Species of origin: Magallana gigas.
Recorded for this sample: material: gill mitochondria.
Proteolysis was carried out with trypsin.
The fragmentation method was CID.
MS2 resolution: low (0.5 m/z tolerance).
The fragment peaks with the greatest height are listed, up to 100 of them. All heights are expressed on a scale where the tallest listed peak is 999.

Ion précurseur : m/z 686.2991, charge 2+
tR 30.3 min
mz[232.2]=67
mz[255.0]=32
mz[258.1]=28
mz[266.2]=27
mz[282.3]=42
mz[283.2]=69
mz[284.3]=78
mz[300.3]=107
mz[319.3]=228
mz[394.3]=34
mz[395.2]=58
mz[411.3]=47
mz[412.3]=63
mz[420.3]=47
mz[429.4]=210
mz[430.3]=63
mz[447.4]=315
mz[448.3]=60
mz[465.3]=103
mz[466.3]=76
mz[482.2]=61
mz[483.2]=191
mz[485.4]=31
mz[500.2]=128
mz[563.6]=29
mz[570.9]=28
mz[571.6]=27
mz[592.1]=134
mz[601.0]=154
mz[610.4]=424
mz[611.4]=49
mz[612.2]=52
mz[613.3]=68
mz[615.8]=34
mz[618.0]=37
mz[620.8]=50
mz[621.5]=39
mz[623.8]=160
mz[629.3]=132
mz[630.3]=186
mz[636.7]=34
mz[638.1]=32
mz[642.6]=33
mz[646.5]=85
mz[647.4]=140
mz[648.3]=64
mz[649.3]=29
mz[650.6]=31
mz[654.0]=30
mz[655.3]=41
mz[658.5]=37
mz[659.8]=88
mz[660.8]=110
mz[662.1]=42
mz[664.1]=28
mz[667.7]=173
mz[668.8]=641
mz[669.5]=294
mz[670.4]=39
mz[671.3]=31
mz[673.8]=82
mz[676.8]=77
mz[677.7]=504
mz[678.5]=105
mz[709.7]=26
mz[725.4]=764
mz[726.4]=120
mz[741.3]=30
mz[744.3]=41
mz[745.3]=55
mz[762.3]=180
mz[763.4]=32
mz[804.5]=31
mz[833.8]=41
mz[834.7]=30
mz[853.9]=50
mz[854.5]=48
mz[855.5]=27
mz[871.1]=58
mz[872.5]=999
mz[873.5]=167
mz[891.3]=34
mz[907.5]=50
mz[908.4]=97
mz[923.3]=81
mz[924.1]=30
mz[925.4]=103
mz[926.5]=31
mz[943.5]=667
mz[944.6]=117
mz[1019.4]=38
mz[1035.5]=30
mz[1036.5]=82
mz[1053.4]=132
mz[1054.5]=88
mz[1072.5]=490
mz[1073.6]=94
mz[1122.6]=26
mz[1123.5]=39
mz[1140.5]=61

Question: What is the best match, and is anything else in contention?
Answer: NGQEAFDYQSGR
Estimated probability: 99%
Lower-ranked matches: n/a

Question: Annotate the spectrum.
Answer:
m/z 232.2: y2
m/z 319.3: y3
m/z 447.4: y4
m/z 610.4: y5
m/z 725.4: y6
m/z 872.5: y7
m/z 943.5: y8
m/z 1072.5: y9
m/z 601.0: y10²⁺
m/z 300.3: b3
m/z 500.2: b5
m/z 647.4: b6
m/z 762.3: b7
m/z 925.4: b8
m/z 1053.4: b9
m/z 1140.5: b10
m/z 854.5: y7-H2O
m/z 592.1: y10-H2O²⁺
m/z 283.2: b3-NH3
m/z 411.3: b4-H2O
m/z 412.3: b4-NH3
m/z 482.2: b5-H2O
m/z 483.2: b5-NH3
m/z 630.3: b6-NH3
m/z 744.3: b7-H2O
m/z 745.3: b7-NH3
m/z 907.5: b8-H2O
m/z 908.4: b8-NH3
m/z 1035.5: b9-H2O
m/z 1036.5: b9-NH3
m/z 1122.6: b10-H2O
m/z 1123.5: b10-NH3
m/z 429.4: b4 or y4-H2O
m/z 629.3: b6-H2O or y11²⁺
m/z 677.7: prec-H2O²⁺
m/z 448.3: y4 13C
m/z 611.4: y5 13C
m/z 648.3: b6 13C
m/z 726.4: y6 13C
m/z 763.4: b7 13C
m/z 873.5: y7 13C
m/z 944.6: y8 13C
m/z 1073.6: y9 13C

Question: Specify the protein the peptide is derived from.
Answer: Protein disulfide-isomerase A5 (CGI_10004060, K1QYJ3), residues 596 to 607; number of other genes with the same peptide: 2.

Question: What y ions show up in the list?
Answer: y2, y3, y4, y5, y6, y7, y8, y9 and y10.

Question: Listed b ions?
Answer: b3, b5, b6, b7, b8, b9 and b10.